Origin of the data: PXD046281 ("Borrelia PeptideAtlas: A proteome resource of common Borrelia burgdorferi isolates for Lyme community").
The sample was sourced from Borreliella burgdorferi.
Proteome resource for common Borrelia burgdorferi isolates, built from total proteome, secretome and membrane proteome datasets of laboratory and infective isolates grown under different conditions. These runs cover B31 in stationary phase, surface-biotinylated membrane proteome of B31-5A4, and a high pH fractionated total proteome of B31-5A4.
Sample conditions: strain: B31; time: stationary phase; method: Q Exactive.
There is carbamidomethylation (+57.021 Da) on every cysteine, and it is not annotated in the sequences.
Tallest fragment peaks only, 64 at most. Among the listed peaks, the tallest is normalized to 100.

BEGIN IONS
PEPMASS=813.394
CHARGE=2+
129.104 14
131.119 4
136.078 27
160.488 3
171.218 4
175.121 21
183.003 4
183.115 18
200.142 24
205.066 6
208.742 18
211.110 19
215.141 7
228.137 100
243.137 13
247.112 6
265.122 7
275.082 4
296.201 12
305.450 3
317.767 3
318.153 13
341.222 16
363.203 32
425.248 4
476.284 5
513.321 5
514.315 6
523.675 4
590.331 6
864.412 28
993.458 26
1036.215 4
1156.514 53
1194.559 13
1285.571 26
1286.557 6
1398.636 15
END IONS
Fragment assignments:
- 175.121: y1
- 363.203: y3
- 476.284: y4
- 590.331: y5
- 864.412: y7
- 993.458: y8
- 1156.514: y9
- 1285.571: y10
- 1398.636: y11
- 228.137: b2
- 341.222: b3
- 211.110: b2-NH3
- 200.142: a2
- 215.141: internal-LE-CO
- 243.137: internal-LE
- 275.082: internal-NC
- 136.078: immonium Y
- 1286.557: y10 isotope
Peptide call: LNLEYENCNISTR, very strong
Modified residues: only the fixed ones | Share of listed intensity explained: 74% | Bond coverage: 9 of 12 | Observed mass: 1624.773 Da | Stretches of unproven order: L1-N2, N7-C8, S11-T12